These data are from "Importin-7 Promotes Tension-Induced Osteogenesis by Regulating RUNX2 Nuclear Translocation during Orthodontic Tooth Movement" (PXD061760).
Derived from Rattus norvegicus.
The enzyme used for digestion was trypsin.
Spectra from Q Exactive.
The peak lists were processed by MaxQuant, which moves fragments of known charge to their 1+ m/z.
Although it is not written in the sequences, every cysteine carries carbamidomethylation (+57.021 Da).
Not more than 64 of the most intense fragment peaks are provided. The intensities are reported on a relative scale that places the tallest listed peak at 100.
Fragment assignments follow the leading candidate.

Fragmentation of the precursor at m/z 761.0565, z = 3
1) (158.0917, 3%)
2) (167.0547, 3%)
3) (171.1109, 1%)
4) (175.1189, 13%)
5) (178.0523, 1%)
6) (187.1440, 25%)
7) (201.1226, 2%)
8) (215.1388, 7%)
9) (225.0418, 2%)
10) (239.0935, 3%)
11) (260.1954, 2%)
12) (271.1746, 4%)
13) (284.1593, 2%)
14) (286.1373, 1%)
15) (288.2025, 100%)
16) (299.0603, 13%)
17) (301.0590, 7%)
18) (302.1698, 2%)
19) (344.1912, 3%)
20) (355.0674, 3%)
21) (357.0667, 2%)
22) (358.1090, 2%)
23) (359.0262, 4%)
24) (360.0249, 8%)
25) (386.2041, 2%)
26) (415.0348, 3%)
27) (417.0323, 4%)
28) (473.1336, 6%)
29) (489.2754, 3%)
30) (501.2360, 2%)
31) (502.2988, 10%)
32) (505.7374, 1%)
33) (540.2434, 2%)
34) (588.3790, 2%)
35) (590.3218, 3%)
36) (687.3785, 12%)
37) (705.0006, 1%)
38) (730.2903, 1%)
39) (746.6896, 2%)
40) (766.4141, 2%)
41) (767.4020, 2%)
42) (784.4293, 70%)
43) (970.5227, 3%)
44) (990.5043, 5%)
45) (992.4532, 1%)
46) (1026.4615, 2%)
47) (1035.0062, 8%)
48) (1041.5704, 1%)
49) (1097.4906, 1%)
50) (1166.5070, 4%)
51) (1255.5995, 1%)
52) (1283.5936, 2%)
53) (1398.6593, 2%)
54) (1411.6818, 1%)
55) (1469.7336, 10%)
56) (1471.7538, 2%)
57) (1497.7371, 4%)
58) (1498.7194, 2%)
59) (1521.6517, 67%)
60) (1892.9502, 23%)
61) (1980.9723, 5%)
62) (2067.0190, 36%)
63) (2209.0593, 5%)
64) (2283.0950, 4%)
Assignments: 175.1189: y1, 489.2754: y5, 590.3218: y6, 687.3785: y7, 344.1912: y7++, 784.4293: y8, 970.5227: y10, 1041.5704: y11, 1892.9502: y19, 990.5043: y20++, 2067.0190: y21, 215.1388: b2, 302.1698: b3, 1398.6593: b14, 1497.7371: b15, 158.0917: y1-NH3, 766.4141: y8-H2O, 767.4020: y8-NH3, 284.1593: b3-H2O, 187.1440: a2, 1469.7336: a15, 171.1109: internal AV, 201.1226: internal LS, 286.1373: internal PTS
ID: TLSSPNNRPSGEASVPPTSAVGR
ID confidence: 0.99
Lower-ranked matches: nothing close
Elemental formula: C94H157N31O35
Intensity explained: 44%
Bonds covered: 11 of 22
Precursor neutral mass: 2280.148 Da
Order not shown by the fragments: T1-L2, P5-E12, S19-G22